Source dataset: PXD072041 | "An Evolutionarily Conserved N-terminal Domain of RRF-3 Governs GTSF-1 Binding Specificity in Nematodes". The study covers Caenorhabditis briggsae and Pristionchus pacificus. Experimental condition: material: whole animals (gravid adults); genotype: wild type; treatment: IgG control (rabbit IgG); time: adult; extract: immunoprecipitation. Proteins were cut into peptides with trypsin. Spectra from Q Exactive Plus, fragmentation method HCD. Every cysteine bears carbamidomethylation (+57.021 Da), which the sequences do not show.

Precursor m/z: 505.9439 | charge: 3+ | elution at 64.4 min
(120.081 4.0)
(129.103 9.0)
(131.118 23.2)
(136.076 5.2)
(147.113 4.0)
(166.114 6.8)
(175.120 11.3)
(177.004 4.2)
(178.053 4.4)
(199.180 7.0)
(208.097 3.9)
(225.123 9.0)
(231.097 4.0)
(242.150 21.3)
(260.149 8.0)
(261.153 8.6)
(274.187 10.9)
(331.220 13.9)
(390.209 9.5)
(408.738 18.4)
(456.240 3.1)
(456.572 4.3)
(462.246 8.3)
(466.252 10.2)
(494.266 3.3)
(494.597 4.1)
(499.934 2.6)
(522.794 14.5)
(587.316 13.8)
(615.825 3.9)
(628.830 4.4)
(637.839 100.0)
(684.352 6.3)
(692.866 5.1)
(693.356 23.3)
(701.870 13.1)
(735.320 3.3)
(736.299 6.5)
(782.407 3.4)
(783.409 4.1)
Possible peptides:
1. LQTEIDTVIGDRR [99%]
Elemental formula: C63H110N20O23; Monoisotopic mass: 1514.8053 Da; Precursor mass error: +3.0 ppm; Bond coverage: 8 of 12; Residues whose order the peaks leave open: T7-D11
Annotation: y1 at 175.120, y2 at 331.220, y2^2+ at 166.114, y7^2+ at 408.738, y8^2+ at 466.252, y9^2+ at 522.794, y10^2+ at 587.316, y11^2+ at 637.839, y12^2+ at 701.870, b2 at 242.150, y11-H2O^2+ at 628.830, y12-H2O^2+ at 692.866, y12-NH3^2+ at 693.356, b2-NH3 at 225.123, internal TE at 231.097